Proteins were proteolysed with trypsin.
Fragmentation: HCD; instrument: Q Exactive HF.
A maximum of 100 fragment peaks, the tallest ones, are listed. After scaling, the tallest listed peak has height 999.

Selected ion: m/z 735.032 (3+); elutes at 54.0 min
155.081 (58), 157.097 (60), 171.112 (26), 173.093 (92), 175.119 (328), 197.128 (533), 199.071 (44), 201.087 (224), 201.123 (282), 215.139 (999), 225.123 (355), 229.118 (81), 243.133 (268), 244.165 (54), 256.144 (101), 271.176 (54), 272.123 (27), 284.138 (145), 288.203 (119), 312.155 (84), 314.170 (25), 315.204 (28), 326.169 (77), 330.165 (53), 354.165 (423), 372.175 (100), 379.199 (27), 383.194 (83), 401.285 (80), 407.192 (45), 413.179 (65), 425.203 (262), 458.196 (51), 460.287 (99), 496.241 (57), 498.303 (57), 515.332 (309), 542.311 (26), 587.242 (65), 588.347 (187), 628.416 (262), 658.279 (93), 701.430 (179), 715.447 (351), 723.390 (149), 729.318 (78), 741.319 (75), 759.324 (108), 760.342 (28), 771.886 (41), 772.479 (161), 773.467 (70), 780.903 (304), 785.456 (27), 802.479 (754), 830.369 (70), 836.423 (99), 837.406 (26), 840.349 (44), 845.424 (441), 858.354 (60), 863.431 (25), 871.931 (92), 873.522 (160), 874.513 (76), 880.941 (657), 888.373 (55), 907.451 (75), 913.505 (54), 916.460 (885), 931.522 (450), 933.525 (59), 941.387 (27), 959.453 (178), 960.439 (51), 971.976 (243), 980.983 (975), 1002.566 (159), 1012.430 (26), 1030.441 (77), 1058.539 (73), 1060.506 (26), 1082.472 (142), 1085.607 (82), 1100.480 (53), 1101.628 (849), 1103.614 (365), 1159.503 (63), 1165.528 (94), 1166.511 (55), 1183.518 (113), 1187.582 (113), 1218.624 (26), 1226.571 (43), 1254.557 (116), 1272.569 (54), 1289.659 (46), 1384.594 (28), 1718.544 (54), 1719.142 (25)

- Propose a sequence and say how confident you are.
  ELEAAEDRADTAESSLNIIR
ID confidence: 99%
Other possibilities: nothing close

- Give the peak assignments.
  155.081 int(TA-H2O); 173.093 int(TA); 175.119 y1; 201.087 int(EA); 201.123 int(SL); 215.139 a2; 225.123 b2-H2O; 243.133 b2; 271.176 y2-NH3; 272.123 int(EAA); 288.203 y2; 314.170 int(LEA); 354.165 b3-H2O; 372.175 b3; 401.285 y3; 425.203 b4-H2O; 458.196 int(DRAD); 496.241 b5-H2O; 498.303 y4-NH3; 515.332 y4; 628.416 y5; 715.447 y6; 723.390 y13(2+); 780.903 y14(2+); 785.456 y7-NH3; 802.479 y7; 836.423 y15-H2O(2+); 845.424 y15(2+); 871.931 y16-H2O(2+); 880.941 y16(2+); 907.451 y17-H2O(2+); 913.505 y8-H2O; 916.460 y17(2+); 931.522 y8; 971.976 y18-H2O(2+); 980.983 y18(2+); 1002.566 y9; 1082.472 b10-H2O; 1085.607 y10-H2O; 1100.480 b10; 1103.614 y10; 1183.518 b11-H2O; 1218.624 y11; 1254.557 b12-H2O; 1272.569 b12; 1289.659 y12; 1384.594 b13-NH3

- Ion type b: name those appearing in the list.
  b2, b3, b10 and b12.

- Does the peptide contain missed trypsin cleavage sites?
  The enzyme failed to cut after R8, giving a count of 1.

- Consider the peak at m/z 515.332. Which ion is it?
  m/z 515.332 is y4: the last 4 residues (NIIR), charge 1+.

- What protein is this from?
  Paramyosin, long form (Prm, P35415), residues 832 to 851.